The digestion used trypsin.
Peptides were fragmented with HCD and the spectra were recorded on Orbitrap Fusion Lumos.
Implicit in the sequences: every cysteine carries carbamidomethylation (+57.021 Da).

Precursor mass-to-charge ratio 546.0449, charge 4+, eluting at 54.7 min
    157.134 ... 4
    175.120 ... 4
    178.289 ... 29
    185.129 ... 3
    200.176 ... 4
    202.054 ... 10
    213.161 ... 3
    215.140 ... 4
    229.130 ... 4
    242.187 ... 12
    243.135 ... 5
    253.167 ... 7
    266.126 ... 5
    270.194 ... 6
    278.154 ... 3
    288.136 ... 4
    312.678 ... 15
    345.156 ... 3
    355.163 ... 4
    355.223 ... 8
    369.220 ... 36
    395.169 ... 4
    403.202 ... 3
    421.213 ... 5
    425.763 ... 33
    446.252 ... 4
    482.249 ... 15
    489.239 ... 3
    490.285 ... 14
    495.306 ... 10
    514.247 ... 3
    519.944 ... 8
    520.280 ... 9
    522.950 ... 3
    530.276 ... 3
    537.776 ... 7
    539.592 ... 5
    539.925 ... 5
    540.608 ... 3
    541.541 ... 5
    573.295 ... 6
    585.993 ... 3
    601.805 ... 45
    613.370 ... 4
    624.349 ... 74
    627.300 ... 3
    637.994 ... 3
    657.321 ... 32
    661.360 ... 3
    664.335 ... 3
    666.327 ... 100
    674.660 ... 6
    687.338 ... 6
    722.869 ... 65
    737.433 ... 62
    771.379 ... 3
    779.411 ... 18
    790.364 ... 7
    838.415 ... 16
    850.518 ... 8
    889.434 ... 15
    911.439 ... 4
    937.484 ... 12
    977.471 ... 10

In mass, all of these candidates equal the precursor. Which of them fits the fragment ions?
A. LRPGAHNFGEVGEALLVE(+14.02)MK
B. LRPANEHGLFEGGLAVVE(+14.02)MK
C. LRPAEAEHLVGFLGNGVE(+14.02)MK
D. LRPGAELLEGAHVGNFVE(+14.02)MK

Selected: D, LRPGAELLEGAHVGNFVE(+14.02)MK. b and y ions that find a matching peak: 6 for A, 5 for B, 5 for C and 23 for D.

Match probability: 0.90
Labelled peaks:
ion	m/z
b3-H2O++	175.120
internal EL-CO	215.140
internal EL	243.135
b2-NH3	253.167
internal GAH	266.126
b2	270.194
y2	278.154
b6++	312.678
internal PGAE	355.163
b7++	369.220
internal EGAH	395.169
y3-H2O	403.202
y3	421.213
b8++	425.763
y13+++	482.249
b9++	490.285
b5	495.306
y14+++	519.944
y4	520.280
y9++	537.776
precursor-H2O++++	541.541
y10++	573.295
y11++	601.805
b6	624.349
y18+++	637.994
y12-H2O++	657.321
y12++	666.327
y13++	722.869
b7	737.433
y14++	779.411
y7	838.415
b8	850.518
y8	937.484